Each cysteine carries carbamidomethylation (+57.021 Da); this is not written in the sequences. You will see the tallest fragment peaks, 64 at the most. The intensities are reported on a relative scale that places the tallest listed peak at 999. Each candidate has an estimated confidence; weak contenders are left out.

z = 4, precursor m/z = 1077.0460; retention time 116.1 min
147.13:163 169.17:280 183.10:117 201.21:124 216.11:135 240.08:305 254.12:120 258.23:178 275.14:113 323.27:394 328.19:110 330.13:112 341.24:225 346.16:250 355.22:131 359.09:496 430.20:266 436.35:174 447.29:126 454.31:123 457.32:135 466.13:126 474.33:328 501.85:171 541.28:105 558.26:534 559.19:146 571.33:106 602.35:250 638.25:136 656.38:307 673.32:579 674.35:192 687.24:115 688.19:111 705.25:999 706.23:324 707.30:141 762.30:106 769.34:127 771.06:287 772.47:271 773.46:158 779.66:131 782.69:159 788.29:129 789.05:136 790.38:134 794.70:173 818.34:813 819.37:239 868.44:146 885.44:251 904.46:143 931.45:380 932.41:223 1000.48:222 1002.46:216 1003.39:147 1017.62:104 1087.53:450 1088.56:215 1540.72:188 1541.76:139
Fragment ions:
147.13  y1 +K
275.14  y2 +Q
346.16  y3 +A
474.33  y4 +Q
602.35  y5 +Q
673.32  y6 +A
772.47  y7 +V
885.44  y8 +L
1000.48  y9 +D
1087.53  y10 +S
1540.72  y15
771.06  y15^2
359.09  b3 +[Delta:H(2)C(2)]-CGD
430.20  b4 +A
558.26  b5 +Q
705.25  b6 +M[Oxidation]
818.34  b7 +L
931.45  b8 +L
1002.46  b9 +A
328.19  y3-18
656.38  y6-17
541.28  b5-17
687.24  b6-18
216.11  a2
790.38  a7
559.19  b5 13C
674.35  y6 13C
706.23  b6 13C
773.46  y7 13C
819.37  b7 13C
932.41  b8 13C
1003.39  b9 13C
1088.56  y10 13C
1541.76  y15 13C
Plausible peptides:
1) [Delta:H(2)C(2)]-CGDAQM[Oxidation]LLAEEQTQLAHLNNTAVTIPAATLSDLVAQQAQK | long shot
Precursor neutral mass: 4304.155 Da

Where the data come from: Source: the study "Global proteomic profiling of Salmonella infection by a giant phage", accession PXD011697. Species sampled: Salmonella phage SPN3US. Sample details: material: cells; medium: M9CA medium with glucose. Proteolysis was carried out with trypsin. The mass spectrometer was Orbitrap Fusion Lumos. Fragment m/z values are accurate only to about 0.5.